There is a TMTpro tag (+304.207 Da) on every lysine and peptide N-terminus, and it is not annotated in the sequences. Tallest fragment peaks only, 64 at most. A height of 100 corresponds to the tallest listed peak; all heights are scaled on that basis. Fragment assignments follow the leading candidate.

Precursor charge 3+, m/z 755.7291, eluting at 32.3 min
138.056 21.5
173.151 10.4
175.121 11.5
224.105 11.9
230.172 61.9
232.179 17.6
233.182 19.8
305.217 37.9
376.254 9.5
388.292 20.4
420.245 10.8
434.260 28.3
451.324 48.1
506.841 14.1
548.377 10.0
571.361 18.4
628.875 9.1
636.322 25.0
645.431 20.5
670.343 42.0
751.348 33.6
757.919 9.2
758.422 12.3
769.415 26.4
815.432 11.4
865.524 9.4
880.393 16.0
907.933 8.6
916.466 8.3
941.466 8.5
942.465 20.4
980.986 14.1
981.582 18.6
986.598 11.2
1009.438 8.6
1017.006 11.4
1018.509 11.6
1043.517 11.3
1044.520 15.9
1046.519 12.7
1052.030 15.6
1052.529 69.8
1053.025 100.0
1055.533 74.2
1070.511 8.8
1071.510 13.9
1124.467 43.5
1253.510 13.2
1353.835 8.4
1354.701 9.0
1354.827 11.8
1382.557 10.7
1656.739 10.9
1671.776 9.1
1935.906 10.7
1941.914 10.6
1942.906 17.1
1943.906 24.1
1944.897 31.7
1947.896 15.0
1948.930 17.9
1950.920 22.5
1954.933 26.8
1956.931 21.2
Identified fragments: y1+ +K at 451.324, y3++ +EK at 506.841, y4++ +E at 571.361, y5++ +D at 628.875, y7++ +EE at 757.919, y8++ +D at 815.432, y10++ +SD at 916.466, b1+ +E at 434.260, b3+ +SD at 636.322, b4+ +D at 751.348, b5+ +E at 880.393, b6+ +E at 1009.438, b7+ +D at 1124.467, b8+ +E at 1253.510, b9+ +E at 1382.557, b10++ +K at 907.933, tag ion at 305.217, y7++ 13C at 758.422
Candidates, best first:
* ESDDEEDEEKK	high
PTMs: only the fixed ones | Elemental formula: C76[13C]21H156N16[15N]6O38 | Precursor error: +7.8 ppm | Cleavages seen: 9 of 10 | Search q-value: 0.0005 | From protein: Transmembrane protein 132B (Tmem132b, F7BAB2) | Protein positions: 550-560 | Taxon: Mus musculus | Precursor neutral mass: 2264.165 Da

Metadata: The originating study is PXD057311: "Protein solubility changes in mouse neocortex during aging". Source organism: Mus musculus. Recorded for this sample: run type: fraction series; material: neocortex; fraction: basic pH fraction 20. The digesting enzyme was trypsin. The fragmentation method was HCD, and the measurements were made on Orbitrap Exploris 480.